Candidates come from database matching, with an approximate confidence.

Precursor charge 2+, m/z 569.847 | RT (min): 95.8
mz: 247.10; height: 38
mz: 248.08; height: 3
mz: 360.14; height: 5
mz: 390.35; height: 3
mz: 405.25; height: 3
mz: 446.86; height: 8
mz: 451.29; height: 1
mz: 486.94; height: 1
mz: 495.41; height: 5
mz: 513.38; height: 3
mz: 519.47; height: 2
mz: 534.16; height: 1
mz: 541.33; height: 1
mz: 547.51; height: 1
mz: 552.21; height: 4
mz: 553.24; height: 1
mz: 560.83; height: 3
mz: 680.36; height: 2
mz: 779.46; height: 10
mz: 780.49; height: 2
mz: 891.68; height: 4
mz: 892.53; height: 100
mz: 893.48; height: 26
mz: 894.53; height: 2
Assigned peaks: y2 +PM = 247.10, y3 +L = 360.14, b3 +(tmtpro)-VIY = 680.36, b4 +V = 779.46, b5 +L = 892.53, p-H2O++ = 560.83, b4 13C = 780.49, b5 13C = 893.48
First choice: (tmtpro)-VIYVLPM
Reliability: 95%
Competing matches: none in contention
Chemical formula: C49[13C]7H92N8[15N]2O12S
Share of listed intensity explained: 81%
Backbone bonds with an ion: 3 of 6
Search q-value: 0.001
Source protein: Leucine--tRNA ligase, cytoplasmic (LARS1, Q9P2J5)

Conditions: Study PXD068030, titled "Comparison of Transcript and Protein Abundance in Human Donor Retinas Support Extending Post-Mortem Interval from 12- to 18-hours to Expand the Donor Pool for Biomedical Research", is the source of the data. Taxon: Homo sapiens. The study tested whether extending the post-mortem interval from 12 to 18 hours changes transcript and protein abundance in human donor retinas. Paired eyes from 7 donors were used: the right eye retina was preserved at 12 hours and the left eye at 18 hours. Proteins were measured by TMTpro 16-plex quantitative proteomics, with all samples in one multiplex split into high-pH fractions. Retina punches were lysed in SDS/TEAB by bead beating and sonication, then S-Trap trypsin digested and TMTpro 16-plex labelled. The mixture was split into 20 online high-pH fractions, then run on low-pH 140-min RP LC on an Orbitrap Eclipse with SPS-MS3. Experimental condition: material: retina (macular punch inferior to fovea); mixed in multiplex: post-mortem interval 12 h and 18 h, 7 donors; fraction: high pH fraction 31% acetonitrile. The sample was digested using trypsin. These are CID spectra acquired on Orbitrap Eclipse. Expect fragment mass errors of up to 0.5 m/z.